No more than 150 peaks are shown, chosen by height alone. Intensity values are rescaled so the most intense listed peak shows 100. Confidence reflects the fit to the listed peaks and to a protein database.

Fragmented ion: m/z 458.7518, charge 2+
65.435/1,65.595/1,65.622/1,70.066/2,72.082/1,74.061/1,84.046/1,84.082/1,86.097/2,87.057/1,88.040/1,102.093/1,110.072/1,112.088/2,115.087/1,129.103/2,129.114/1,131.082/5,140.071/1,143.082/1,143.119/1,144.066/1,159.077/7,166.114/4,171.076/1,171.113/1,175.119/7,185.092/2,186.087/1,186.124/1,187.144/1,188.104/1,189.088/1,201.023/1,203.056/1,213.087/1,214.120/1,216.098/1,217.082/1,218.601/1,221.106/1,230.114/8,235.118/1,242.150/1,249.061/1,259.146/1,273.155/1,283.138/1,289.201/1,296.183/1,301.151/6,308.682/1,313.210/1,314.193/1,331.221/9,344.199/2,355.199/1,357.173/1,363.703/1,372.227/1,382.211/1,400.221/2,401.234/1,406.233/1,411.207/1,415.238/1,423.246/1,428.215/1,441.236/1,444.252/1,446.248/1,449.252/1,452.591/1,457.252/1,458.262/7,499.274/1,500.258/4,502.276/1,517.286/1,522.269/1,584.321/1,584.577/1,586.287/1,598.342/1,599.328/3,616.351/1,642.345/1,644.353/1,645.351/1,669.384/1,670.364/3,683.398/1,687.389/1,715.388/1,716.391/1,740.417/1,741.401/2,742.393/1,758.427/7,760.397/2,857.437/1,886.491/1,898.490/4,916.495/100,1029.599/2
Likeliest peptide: SAAAVADRR
ID confidence: 99%
Competing matches: none in contention
Modified residues: none | Elemental formula: C36H65N15O13 | Calculated monoisotopic mass: 915.4886 Da | Precursor mass error: +0.5 ppm | Matched intensity: 79% | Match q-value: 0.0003 | From protein: Tubulin polyglutamylase complex subunit 1 (TPGS1, Q6ZTW0) | Protein's organism: Homo sapiens | Residues whose order the peaks leave open: none
Labelled peaks: 175.119 is y1, 331.221 is y2, 446.248 is y3, 517.286 is y4, 259.146 is y4 2+, 616.351 is y5, 308.682 is y5 2+, 687.389 is y6, 344.199 is y6 2+, 758.427 is y7, 415.238 is y8 2+, 159.077 is b2, 230.114 is b3, 301.151 is b4, 400.221 is b5, 586.287 is b7, 742.393 is b8, 313.210 is y2-H2O, 314.193 is y2-NH3, 499.274 is y4-H2O, 500.258 is y4-NH3, 598.342 is y5-H2O, 599.328 is y5-NH3, 669.384 is y6-H2O, 670.364 is y6-NH3, 740.417 is y7-H2O, 741.401 is y7-NH3, 406.233 is y8-H2O 2+, 283.138 is b4-H2O, 382.211 is b5-H2O, 131.082 is a2, 273.155 is a4, 372.227 is a5, 916.495 is precursor, 214.120 is internal AAA, 242.150 is internal AAV, 72.082 is immonium V, 88.040 is immonium D, 112.088 is immonium R-NH3, 129.114 is immonium R

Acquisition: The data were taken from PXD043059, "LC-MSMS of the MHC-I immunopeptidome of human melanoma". Sample species: Homo sapiens. Recorded for this sample: extract: MHC class I immunoprecipitated peptides. Undigested sample; no protease applied. MS/MS acquired on orbitrap.